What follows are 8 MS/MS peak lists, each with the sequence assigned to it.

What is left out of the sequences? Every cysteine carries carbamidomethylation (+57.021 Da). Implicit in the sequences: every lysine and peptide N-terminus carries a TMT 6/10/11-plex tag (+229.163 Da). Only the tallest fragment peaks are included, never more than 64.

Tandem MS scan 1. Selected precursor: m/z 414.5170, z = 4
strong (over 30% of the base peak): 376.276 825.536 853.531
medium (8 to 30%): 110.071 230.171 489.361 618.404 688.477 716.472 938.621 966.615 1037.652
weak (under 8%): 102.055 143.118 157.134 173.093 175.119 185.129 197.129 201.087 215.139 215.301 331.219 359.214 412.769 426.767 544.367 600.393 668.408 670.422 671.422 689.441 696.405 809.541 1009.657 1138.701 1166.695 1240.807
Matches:
- EKHLAEIK (confidence 0.99)
PTMs: only the fixed ones | Matched intensity: 93% | Bonds covered: 7 of 7 | Organism: Homo sapiens
What each peak is: 102.055: immonium E | 110.071: immonium H | 157.134: internal-LA-CO | 173.093: internal-AE-CO | 185.129: internal-LA | 201.087: internal-AE | 230.171: tag ion | 331.219: a1+ | 359.214: b1+ | 376.276: y1+ | 489.361: y2+ | 600.393: y3-H2O+ | 618.404: y3+ | 688.477: a2+ | 689.441: y4+ | 716.472: b2+ | 825.536: a3+ | 853.531: b3+ | 938.621: a4+ | 966.615: b4+ | 1009.657: a5+ | 1037.652: b5+ | 1138.701: a6+ | 1166.695: b6+

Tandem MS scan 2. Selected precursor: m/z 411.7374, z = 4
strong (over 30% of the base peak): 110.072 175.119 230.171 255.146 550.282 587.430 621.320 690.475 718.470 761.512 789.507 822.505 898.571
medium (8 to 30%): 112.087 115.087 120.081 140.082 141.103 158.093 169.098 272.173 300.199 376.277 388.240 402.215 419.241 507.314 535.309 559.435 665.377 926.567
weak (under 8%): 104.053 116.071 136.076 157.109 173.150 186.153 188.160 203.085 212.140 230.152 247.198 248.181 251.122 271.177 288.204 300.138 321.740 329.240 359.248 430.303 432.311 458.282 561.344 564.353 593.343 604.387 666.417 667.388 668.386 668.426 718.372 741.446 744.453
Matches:
- KMAHPAMFPR (confidence 0.99)
PTMs: only the fixed ones | Matched intensity: 78% | Bonds covered: 9 of 9 | Organism: Homo sapiens
What each peak is: 104.053: immonium M | 110.072: immonium H | 112.087: immonium R-NH3 | 120.081: immonium F | 141.103: internal-PA-CO | 157.109: y1-H2O+ | 158.093: y1-NH3+ | 169.098: internal-PA | 175.119: y1+ | 203.085: internal-MA | 230.171: tag ion | 255.146: y2-NH3+ | 272.173: y2+ | 300.138: internal-PAM | 402.215: y3-NH3+ | 419.241: y3+ | 550.282: y4+ | 559.435: a1+ | 587.430: b1+ | 621.320: y5+ | 690.475: a2+ | 718.372: y6+ | 718.470: b2+ | 761.512: a3+ | 789.507: b3+ | 898.571: a4+ | 926.567: b4+

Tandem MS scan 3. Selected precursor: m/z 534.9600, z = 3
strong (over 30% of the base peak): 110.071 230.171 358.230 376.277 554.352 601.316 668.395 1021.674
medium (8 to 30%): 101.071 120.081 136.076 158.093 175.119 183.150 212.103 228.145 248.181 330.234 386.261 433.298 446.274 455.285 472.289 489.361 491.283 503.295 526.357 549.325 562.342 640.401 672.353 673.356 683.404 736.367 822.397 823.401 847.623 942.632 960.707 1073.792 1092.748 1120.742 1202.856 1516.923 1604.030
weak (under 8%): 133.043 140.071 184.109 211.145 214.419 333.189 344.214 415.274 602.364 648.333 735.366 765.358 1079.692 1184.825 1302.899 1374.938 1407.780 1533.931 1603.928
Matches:
- GAPVNISSSDLTGR (confidence 0.99)
PTMs: only the fixed ones | Matched intensity: 39% | Bonds covered: 10 of 13 | Organism: Homo sapiens
What each peak is: 158.093: y1-NH3+ | 175.119: y1+ | 230.171: tag ion | 330.234: a2+ | 333.189: y3+ | 358.230: b2+ | 446.274: y4+ | 455.285: b3+ | 526.357: a4+ | 554.352: b4+ | 640.401: a5+ | 648.333: y6+ | 668.395: b5+ | 735.366: y7+ | 822.397: y8+

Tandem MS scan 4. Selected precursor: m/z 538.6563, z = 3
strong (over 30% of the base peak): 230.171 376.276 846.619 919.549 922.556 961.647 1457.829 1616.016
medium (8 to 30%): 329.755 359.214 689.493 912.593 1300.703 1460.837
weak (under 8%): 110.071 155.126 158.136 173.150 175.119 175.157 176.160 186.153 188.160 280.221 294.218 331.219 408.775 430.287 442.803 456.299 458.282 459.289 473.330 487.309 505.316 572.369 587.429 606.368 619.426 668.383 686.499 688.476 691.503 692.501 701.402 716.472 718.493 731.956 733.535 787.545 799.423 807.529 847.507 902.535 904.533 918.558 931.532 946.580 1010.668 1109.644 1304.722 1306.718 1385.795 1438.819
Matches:
- EKVMYEK (confidence 0.90)
PTMs: only the fixed ones | Matched intensity: 25% | Bonds covered: 6 of 6 | Organism: Homo sapiens
What each peak is: 230.171: tag ion | 331.219: a1+ | 359.214: b1+ | 376.276: y1+ | 487.309: y2-H2O+ | 505.316: y2+ | 668.383: y3+ | 688.476: a2+ | 716.472: b2+ | 787.545: a3+ | 799.423: y4+ | 946.580: b4+ | 1109.644: b5+

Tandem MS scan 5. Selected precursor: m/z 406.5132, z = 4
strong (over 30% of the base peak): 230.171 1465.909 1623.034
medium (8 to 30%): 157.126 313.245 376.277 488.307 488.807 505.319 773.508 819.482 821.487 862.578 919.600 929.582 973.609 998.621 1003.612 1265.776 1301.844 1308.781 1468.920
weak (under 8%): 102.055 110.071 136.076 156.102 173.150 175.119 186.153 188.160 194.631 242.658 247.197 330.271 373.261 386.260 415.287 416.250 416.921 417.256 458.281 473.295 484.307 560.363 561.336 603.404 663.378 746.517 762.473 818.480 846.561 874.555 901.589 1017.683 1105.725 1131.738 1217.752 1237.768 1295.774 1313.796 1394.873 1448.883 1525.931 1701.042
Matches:
- RGYGKINK (confidence 0.90)
PTMs: only the fixed ones | Matched intensity: 33% | Bonds covered: 5 of 7 | Organism: Homo sapiens
What each peak is: 136.076: immonium Y | 230.171: tag ion | 376.277: y1+ | 473.295: y2-NH3+ | 603.404: y3+ | 663.378: b4+ | 1003.612: b5-NH3+ | 1017.683: y5+ | 1237.768: y7+ | 1623.034: prec+

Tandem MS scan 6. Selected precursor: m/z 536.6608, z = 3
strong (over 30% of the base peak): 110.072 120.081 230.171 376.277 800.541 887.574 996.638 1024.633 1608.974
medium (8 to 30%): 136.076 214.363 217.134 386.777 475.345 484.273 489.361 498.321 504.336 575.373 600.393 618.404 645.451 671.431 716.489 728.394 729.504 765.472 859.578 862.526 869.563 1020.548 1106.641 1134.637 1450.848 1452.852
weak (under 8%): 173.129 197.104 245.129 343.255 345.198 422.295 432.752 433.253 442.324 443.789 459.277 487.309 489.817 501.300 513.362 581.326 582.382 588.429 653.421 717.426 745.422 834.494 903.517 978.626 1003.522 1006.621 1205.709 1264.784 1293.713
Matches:
- DRPFFAGLVK (confidence 0.99)
PTMs: only the fixed ones | Matched intensity: 23% | Bonds covered: 8 of 9
What each peak is: 120.081: immonium F | 230.171: tag ion | 345.198: b1+ | 376.277: y1+ | 475.345: y2+ | 484.273: b2-NH3+ | 501.300: b2+ | 581.326: b3-NH3+ | 588.429: y3+ | 645.451: y4+ | 716.489: y5+ | 717.426: a4+ | 728.394: b4-NH3+ | 745.422: b4+ | 1003.522: b7-NH3+ | 1020.548: b7+

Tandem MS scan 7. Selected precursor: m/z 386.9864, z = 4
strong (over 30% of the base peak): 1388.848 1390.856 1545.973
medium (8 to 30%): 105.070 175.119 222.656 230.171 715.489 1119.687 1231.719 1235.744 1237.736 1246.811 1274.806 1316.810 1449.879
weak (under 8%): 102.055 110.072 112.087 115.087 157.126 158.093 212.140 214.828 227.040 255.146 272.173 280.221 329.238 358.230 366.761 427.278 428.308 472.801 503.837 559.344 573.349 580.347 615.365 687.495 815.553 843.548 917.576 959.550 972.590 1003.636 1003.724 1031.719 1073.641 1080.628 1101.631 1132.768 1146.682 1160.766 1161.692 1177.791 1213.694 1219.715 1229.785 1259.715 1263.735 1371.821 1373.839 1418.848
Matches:
- QKQEELRR (confidence 0.90)
PTMs: only the fixed ones | Matched intensity: 20% | Bonds covered: 6 of 7 | Organism: Homo sapiens
What each peak is: 102.055: immonium E | 112.087: immonium R-NH3 | 158.093: y1-NH3+ | 175.119: y1+ | 222.656: y3++ | 230.171: tag ion | 358.230: b1+ | 427.278: y3-NH3+ | 573.349: y4+ | 687.495: a2+ | 715.489: b2+ | 815.553: a3+ | 843.548: b3+ | 972.590: b4+ | 1073.641: a5+ | 1101.631: b5+

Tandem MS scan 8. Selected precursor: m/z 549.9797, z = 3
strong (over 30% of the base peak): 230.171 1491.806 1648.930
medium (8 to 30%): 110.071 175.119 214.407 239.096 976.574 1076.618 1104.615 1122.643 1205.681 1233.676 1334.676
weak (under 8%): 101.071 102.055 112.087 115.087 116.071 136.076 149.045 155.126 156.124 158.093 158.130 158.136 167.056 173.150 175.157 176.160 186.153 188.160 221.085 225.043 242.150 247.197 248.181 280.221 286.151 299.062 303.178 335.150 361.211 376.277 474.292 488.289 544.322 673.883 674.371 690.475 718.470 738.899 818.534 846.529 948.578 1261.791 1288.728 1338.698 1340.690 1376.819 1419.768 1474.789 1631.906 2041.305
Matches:
- MKQEEQLQR (confidence 0.90)
PTMs: only the fixed ones | Matched intensity: 29% | Bonds covered: 7 of 8 | Organism: Homo sapiens
What each peak is: 101.071: immonium Q | 102.055: immonium E | 112.087: immonium R-NH3 | 158.093: y1-NH3+ | 175.119: y1+ | 230.171: tag ion | 286.151: y2-NH3+ | 303.178: y2+ | 361.211: b1+ | 488.289: b4++ | 544.322: y4+ | 690.475: a2+ | 718.470: b2+ | 818.534: a3+ | 846.529: b3+ | 1076.618: a5+ | 1104.615: b5+

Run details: Species sampled: Homo sapiens. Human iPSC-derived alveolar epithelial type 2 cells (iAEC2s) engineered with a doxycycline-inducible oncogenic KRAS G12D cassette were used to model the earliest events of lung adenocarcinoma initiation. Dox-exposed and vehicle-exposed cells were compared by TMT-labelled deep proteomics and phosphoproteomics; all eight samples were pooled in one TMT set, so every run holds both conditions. Protease used: trypsin. The measurements were made on Q Exactive HF-X. The peak lists were processed by MaxQuant, which moves fragments of known charge to their 1+ m/z.